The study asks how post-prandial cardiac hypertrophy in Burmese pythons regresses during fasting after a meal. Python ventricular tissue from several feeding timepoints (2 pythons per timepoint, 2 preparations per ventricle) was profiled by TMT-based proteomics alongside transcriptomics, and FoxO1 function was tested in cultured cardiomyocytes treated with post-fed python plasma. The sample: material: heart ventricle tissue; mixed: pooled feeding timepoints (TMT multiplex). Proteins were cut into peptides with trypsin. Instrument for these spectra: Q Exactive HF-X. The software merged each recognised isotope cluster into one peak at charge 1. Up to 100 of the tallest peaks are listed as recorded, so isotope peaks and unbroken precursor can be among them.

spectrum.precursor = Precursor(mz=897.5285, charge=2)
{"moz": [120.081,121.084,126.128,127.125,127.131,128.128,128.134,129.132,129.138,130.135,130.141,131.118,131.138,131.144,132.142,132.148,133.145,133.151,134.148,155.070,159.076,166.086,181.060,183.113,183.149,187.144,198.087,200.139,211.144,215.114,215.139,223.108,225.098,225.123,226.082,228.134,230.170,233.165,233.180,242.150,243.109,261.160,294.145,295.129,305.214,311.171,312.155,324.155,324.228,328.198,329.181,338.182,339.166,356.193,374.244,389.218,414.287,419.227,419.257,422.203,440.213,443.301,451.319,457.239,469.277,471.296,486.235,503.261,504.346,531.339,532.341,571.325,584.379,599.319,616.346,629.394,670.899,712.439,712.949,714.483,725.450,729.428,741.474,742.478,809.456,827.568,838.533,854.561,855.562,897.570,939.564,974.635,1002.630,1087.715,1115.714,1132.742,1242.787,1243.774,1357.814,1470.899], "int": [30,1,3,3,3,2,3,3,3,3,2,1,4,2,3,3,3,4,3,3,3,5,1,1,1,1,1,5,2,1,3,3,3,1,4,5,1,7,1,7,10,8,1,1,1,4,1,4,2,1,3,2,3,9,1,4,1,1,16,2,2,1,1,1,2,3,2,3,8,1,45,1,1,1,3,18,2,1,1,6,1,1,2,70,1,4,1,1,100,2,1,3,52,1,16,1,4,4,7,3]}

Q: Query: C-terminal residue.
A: Phenylalanine (F)

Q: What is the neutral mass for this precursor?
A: 1793.042 Da, the result of (m/z minus 1.00728) times 2.

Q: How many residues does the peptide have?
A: 13 residues long.

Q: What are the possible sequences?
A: [TMTpro]-NIPIIFLQNITGF
Estimated probability: 0.99
Not ruled out: n/a

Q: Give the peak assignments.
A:
- 120.081: immonium F
- 121.084: immonium F isotope
- 126.128: reporter
- 127.125: reporter
- 127.131: reporter
- 128.128: reporter
- 128.134: reporter
- 129.132: reporter
- 129.138: reporter
- 130.135: reporter
- 130.141: reporter
- 131.138: reporter
- 131.144: reporter
- 132.142: reporter
- 132.148: reporter
- 133.145: reporter
- 133.151: reporter
- 134.148: reporter
- 159.076: internal TG
- 166.086: y1
- 183.149: internal IP-CO
- 187.144: internal IT-CO
- 200.139: internal NI-CO
- 211.144: internal IP
- 215.114: internal QN-CO
- 215.139: internal IT
- 223.108: y2
- 228.134: internal NI
- 233.165: internal IF-CO
- 242.150: internal LQ
- 243.109: internal QN
- 261.160: internal IF
- 305.214: cleaved tag
- 311.171: internal NIT-H2O
- 324.155: y3
- 324.228: internal IPI
- 329.181: internal NIT
- 356.193: internal LQN
- 374.244: internal IIF
- 389.218: internal FLQ
- 419.227: y4-H2O
- 419.257: b1
- 457.239: internal QNIT
- 469.277: internal LQNI
- 471.296: internal PIIF
- 503.261: internal FLQN
- 504.346: a2
- 532.341: b2
- 584.379: internal PIIFL
- 629.394: b3
- 712.439: internal PIIFLQ
- 714.483: a4
- 725.450: b4-NH3
- 742.478: b4
- 827.568: a5
- 838.533: b5-NH3
- 855.562: b5
- 974.635: a6
- 1002.630: b6
- 1087.715: a7
- 1115.714: b7
- 1243.774: b8
- 1357.814: b9
- 1470.899: b10

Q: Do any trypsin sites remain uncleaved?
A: Missed cleavages: none.